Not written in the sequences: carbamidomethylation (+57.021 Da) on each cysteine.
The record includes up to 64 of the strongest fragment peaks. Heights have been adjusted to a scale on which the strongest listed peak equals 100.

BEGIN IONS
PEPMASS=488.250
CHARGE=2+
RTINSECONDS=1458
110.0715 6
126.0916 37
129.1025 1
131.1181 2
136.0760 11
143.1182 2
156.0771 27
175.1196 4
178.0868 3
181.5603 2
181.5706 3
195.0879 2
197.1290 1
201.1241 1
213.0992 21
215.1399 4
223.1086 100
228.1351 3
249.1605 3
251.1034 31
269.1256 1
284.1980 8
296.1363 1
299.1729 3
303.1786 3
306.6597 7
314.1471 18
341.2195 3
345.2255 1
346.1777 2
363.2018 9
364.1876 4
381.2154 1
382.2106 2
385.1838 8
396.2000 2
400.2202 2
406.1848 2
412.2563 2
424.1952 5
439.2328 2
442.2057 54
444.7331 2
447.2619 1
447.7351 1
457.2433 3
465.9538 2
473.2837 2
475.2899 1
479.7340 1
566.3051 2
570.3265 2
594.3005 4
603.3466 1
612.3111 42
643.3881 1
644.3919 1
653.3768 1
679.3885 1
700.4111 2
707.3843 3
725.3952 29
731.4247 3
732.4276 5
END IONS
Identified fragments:
- 156.0771: y1
- 213.0992: y2
- 314.1471: y3
- 385.1838: y4
- 442.2057: y5
- 612.3111: y6
- 306.6597: y6^2
- 725.3952: y7
- 363.2018: y7^2
- 444.7331: y8^2
- 251.1034: b2
- 364.1876: b3
- 195.0879: y2-H2O
- 296.1363: y3-H2O
- 424.1952: y5-H2O
- 594.3005: y6-H2O
- 707.3843: y7-H2O
- 346.1777: b3-H2O
- 223.1086: a2
- 479.7340: precursor-NH3^2
- 228.1351: int. K(ac)G
- 284.1980: int. LK(ac)
- 299.1729: int. K(ac)GA
- 341.2195: int. LK(ac)G
- 400.2202: int. K(ac)GAT
- 412.2563: int. LK(ac)GA
- 447.2619: int. YLK(ac)
- 110.0715: imm H
- 126.0916: imm K(ac)-NH3
- 136.0760: imm Y
- 143.1182: imm K(ac)
Candidates, best first:
#1 SYLK(ac)GATGH | 0.99
PTMs: acetylation on K4
Molecular formula: C43H66N12O14
Matched intensity: 87%
Bond coverage: 8 of 8
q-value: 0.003
Source protein: Fatty acid synthase subunit beta (FAS1, P07149)
Taxon: Saccharomyces cerevisiae
Observed mass: 974.485 Da
Cleavage: one end was not made by the enzyme
Stretches of unproven order: none

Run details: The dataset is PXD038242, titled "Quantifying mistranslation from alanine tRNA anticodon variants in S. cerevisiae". The analysed material came from Saccharomyces cerevisiae. The sample: material: cells; medium: medium lacking leucine and uracil. Cleavage enzyme: trypsin. Spectra were recorded on Orbitrap Eclipse using HCD fragmentation.